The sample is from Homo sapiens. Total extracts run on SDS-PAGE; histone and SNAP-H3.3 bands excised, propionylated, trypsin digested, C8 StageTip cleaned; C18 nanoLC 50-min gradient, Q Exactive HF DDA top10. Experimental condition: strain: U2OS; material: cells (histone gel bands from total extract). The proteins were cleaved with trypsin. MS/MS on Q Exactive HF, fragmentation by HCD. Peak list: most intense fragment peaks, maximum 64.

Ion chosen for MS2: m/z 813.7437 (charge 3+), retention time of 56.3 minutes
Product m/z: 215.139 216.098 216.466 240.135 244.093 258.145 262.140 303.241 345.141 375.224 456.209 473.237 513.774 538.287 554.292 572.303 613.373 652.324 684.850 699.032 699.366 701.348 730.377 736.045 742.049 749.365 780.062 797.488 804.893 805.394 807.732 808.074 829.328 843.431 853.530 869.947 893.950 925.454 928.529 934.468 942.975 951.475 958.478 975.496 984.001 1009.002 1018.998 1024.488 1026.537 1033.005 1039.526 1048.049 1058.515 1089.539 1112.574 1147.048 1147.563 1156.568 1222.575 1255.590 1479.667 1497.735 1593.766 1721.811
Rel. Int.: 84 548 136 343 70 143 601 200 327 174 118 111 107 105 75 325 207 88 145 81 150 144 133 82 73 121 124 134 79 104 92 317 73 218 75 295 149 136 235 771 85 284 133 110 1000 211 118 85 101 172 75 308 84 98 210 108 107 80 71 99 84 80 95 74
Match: TNEKVELQELNDRFANYIDK [almost certain, 99%]
PTMs: none
Formula: C106H167N29O37
Protein match: Vimentin (VIM, P08670)
Protein positions: 101-120
Species: Homo sapiens
Order not shown by the fragments: L7-Q8, L10-D12, R13-A15
Assigned peaks: b2 216.098 | internal-EK-H2O 240.135 | internal-NE 244.093 | internal-EK 258.145 | y2 262.140 | b3 345.141 | y3 375.224 | b4-NH3 456.209 | b4 473.237 | y8++ 513.774 | y4 538.287 | b5-H2O 554.292 | b5 572.303 | y5 652.324 | y11++ 684.850 | y17+++ 699.032 | y17+++ 13C 699.366 | b6 701.348 | y18+++ 742.049 | y12++ 749.365 | y19+++ 780.062 | y13-NH3++ 804.893 | y13-NH3++ 13C 805.394 | precursor-H2O+++ 807.732 | precursor-NH3+++ 808.074 | y14++ 869.947 | b8-NH3 925.454 | y15++ 934.468 | b16++ 951.475 | y16-NH3++ 975.496 | y16++ 984.001 | b17-NH3++ 1024.488 | y8 1026.537 | b17++ 1033.005 | y17-NH3++ 1039.526 | y17++ 1048.049 | b18++ 1089.539 | y18++ 1112.574 | b19++ 1147.048 | y12 1497.735